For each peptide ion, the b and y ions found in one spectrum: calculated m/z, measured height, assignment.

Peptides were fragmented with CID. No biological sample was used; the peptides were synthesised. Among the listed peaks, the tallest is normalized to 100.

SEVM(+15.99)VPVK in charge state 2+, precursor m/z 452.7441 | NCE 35
147.113:2 y1
217.082:45 b2
316.150:8 b3
343.234:17 y3
344.707:16 y6^2+
409.228:3 y7^2+
442.302:9 y4
463.186:4 b4
562.254:9 b5
589.338:29 y5
688.406:100 y6
758.375:5 b7

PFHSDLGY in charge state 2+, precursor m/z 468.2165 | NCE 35
182.081:77 y1
239.103:60 y2
292.627:8 b5^2+
349.169:8 b6^2+
352.187:11 y3
377.680:27 b7^2+
382.187:13 b3
554.246:7 y5
584.246:30 b5
691.305:3 y6
697.330:76 b6
754.352:100 b7
838.373:2 y7

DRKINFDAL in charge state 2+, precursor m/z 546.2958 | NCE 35
203.139:7 y2
272.135:4 b2
318.166:2 y3
387.716:15 b6^2+
400.230:4 b3
445.230:79 b7^2+
465.234:3 y4
480.749:100 b8^2+
488.782:56 y8^2+
513.314:12 b4
579.277:2 y5
627.357:11 b5
774.426:11 b6
820.456:2 y7
889.453:18 b7
960.490:4 b8

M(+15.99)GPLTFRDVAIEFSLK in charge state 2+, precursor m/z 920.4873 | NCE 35
494.297:60 y4
552.779:40 b10^2+
609.321:40 b11^2+
623.340:60 y5
673.842:40 b12^2+
736.424:20 y6
747.376:40 b13^2+
807.461:40 y7
818.459:20 y14^2+
847.435:40 b15^2+
906.529:80 y8
934.445:40 b8
1021.556:20 y9
1033.514:40 b9
1104.551:60 b10
1217.635:100 b11
1346.677:80 b12
1493.746:40 b13
1693.862:20 b15

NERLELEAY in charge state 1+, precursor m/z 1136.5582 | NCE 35
382.161:5 y3
400.194:11 b3
495.245:3 y4
513.278:5 b4
624.288:6 y5
642.321:37 b5
737.372:1 y6
755.405:14 b6
884.447:100 b7
893.473:69 y7
955.484:38 b8
1022.515:9 y8

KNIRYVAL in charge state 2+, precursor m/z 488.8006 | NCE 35
203.139:13 y2
243.145:3 b2
256.669:2 b4^2+
302.207:1 y3
311.190:2 y5^2+
338.200:4 b5^2+
356.229:3 b3
387.735:44 b6^2+
423.253:100 b7^2+
424.753:3 y7^2+
465.271:11 y4
512.330:6 b4
621.372:10 y5
675.394:4 b5
734.456:22 y6
774.462:23 b6
845.499:16 b7
848.499:93 y7

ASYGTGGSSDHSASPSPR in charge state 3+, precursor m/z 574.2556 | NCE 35
228.632:3 y4^2+
272.172:1 y2
322.140:2 b3
379.161:3 b4
419.712:2 y8^2+
456.257:23 y4
477.225:3 y9^2+
480.209:6 b5
510.704:2 b11^2+
520.741:4 y10^2+
537.230:3 b6
543.289:7 y5
554.221:9 b12^2+
564.257:6 y11^2+
589.739:2 b13^2+
592.768:16 y12^2+
614.326:1 y6
621.279:59 y13^2+
633.255:16 b14^2+
671.803:37 y14^2+
700.313:100 y15^2+
701.358:8 y7
781.845:84 y16^2+
825.361:6 y17^2+